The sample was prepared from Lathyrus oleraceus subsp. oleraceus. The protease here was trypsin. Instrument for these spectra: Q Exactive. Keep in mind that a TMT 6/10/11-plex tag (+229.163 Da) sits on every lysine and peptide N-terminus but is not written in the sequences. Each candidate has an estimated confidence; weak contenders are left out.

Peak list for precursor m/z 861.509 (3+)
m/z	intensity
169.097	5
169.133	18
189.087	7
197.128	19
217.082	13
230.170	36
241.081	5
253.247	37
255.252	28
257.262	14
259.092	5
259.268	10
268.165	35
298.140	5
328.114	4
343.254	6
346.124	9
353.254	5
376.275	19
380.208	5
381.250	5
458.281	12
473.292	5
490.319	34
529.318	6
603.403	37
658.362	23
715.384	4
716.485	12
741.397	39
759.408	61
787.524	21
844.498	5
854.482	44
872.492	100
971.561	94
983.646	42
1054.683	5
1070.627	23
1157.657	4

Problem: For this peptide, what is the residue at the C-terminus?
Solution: K = lysine.

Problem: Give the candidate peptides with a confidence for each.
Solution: IDAETLVVSEELAPVAILNK
Est. probability: 0.99
Next best: none in contention

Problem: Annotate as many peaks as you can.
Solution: {"int. AP": 169.097, "int. PV-28": 169.133, "int. SE-28": 189.087, "int. PV": 197.128, "int. SE": 217.082, "cleaved tag": 230.170, "int. EE-18": 241.081, "int. EE": 259.092, "int. APV": 268.165, "int. SEE-18": 328.114, "b1": 343.254, "int. SEE": 346.124, "y1": 376.275, "int. LAPV": 381.250, "b2": 458.281, "y2-17": 473.292, "y2": 490.319, "b3": 529.318, "y3": 603.403, "b4": 658.362, "y4": 716.485, "b5-18": 741.397, "b5": 759.408, "y5": 787.524, "a6": 844.498, "b6-18": 854.482, "b6": 872.492, "b7": 971.561, "y7": 983.646, "y8": 1054.683, "b8": 1070.627, "b9": 1157.657}

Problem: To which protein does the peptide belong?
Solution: tripeptidyl-peptidase II (KIW84_012936, A0A9D5BIU3, Pisum sativum), residues 840 to 859.

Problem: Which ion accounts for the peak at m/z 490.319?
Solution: Peak m/z 490.319 -> y2: the last 2 residues (NK), charge 1+.

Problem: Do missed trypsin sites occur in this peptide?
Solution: No missed sites.

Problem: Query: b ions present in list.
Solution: b1, b2, b3, b4, b5, b6, b7, b8 and b9.